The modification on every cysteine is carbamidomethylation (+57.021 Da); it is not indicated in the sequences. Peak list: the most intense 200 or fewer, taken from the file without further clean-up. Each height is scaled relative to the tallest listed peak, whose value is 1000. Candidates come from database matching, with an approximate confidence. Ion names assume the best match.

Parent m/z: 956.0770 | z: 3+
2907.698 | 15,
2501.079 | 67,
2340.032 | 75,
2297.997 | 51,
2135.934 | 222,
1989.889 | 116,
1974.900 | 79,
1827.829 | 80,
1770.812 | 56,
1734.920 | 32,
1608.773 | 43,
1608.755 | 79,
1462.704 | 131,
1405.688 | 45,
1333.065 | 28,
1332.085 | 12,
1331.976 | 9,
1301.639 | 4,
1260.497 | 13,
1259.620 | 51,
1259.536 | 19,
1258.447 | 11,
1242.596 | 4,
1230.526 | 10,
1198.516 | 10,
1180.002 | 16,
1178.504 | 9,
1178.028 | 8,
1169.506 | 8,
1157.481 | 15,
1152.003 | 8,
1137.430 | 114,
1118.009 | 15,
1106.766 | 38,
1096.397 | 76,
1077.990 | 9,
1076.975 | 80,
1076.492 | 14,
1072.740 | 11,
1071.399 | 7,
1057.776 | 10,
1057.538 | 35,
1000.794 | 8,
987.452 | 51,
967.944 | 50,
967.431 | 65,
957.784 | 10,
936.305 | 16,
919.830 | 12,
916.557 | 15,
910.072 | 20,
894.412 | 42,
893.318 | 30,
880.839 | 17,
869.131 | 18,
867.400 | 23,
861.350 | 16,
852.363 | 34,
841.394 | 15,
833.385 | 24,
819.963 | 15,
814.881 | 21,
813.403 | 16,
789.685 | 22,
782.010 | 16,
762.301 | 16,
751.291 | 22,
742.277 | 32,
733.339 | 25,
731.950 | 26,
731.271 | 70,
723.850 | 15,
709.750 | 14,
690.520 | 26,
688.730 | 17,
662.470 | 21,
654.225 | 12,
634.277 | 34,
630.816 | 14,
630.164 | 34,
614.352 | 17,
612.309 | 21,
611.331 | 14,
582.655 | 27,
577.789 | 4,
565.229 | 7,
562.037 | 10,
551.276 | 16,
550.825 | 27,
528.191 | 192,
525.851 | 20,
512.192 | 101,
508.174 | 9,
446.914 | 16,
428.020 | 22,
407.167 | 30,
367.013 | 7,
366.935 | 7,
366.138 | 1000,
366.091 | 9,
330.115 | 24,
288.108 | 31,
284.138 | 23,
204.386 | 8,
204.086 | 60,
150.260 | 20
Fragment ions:
512.192 → b4
751.291 → b13^2
852.363 → y7
1169.506 → y20-NH3^2
1178.028 → y20^2
1301.639 → y11-CH4SO
1770.812 → b15
Peptide candidates:
#1 HENMPPHVEADEDIRDEQDSM(ox)LDK (55%)
#2 HENM(ox)PPHVEADEDIRDEQDSMLDK (5%)

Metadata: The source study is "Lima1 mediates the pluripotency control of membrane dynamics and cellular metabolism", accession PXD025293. The sample is from Mus musculus. The sample: treatment: proximity-dependent biotinylation of Lima1 interactors; extract: anti-biotin antibody enrichment of biotinylated peptides. Proteins were digested with trypsin. Instrument: timsTOF Pro. The software merged each recognised isotope cluster into one peak at charge 1.